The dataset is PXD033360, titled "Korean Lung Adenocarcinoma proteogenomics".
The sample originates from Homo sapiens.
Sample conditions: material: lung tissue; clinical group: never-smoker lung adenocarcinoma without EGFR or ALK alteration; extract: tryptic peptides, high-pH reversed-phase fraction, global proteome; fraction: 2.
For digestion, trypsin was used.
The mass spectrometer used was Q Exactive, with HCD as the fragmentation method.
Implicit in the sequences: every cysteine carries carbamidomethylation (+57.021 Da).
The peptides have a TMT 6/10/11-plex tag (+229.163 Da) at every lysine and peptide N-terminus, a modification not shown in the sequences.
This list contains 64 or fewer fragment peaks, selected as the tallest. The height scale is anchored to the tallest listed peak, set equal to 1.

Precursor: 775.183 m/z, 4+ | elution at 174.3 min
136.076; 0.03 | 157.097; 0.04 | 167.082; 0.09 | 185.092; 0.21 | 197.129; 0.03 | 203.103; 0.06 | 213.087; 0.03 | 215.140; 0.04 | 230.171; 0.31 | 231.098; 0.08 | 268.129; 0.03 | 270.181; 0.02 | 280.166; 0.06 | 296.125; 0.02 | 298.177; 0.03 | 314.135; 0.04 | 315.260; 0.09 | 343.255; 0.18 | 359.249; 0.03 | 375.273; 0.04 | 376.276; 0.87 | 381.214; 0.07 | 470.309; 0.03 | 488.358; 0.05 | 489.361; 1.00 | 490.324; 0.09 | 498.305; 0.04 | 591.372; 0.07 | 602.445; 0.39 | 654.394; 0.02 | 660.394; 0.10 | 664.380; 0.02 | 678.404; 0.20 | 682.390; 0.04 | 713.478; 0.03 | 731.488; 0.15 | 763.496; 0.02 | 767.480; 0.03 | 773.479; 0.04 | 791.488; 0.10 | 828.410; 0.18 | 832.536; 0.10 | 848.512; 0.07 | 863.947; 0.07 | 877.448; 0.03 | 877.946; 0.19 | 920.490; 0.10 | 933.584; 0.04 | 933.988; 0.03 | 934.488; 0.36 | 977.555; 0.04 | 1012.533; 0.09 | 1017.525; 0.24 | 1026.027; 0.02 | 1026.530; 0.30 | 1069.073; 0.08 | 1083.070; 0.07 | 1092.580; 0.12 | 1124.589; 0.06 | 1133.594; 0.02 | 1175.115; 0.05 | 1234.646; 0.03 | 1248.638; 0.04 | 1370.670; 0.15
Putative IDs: {"IFTSIGEDYDERVLPSITTEILK": "99%"}
Modified residues: only the fixed ones
Formula: C135[13C]8H231N29[15N]2O44
Matched intensity: 88%
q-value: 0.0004
Source protein: Prohibitin 1 (PHB1, P35232)
Species: Homo sapiens
Residues whose order the peaks leave open: Y9-D10, E11-R12, P15-S16
Assignments: y2 489.361 | y1 376.276 | y3 602.445 | b14²⁺ 934.488 | intact tag 230.171 | b16²⁺ 1026.530 | b16-H2O²⁺ 1017.525 | internal PS 185.092 | b4 678.404 | b13²⁺ 877.946 | b1 343.255 | b12²⁺ 828.410 | y4 731.488 | b10 1370.670 | b8 1092.580 | b5 791.488 | b4-H2O 660.394 | y5 832.536 | a1 315.260 | b2 490.324 | internal PS-H2O 167.082 | internal TE 231.098 | b3 591.372 | b17²⁺ 1083.070 | b6 848.512 | b18-H2O²⁺ 1124.589 | internal LPS-H2O 280.166 | internal TT 203.103 | b19-H2O²⁺ 1175.115 | b7 977.555 | b20²⁺ 1248.638 | internal PS-CO 157.097 | internal ERVL 498.305 | b5-H2O 773.479 | y6 933.584 | internal IT 215.140 | y4-H2O 713.478 | internal TE-H2O 213.087 | internal IT-H2O 197.129 | imm Y 136.076 | internal LPS 298.177 | y1-NH3 359.249 | b18²⁺ 1133.594 | a5 763.496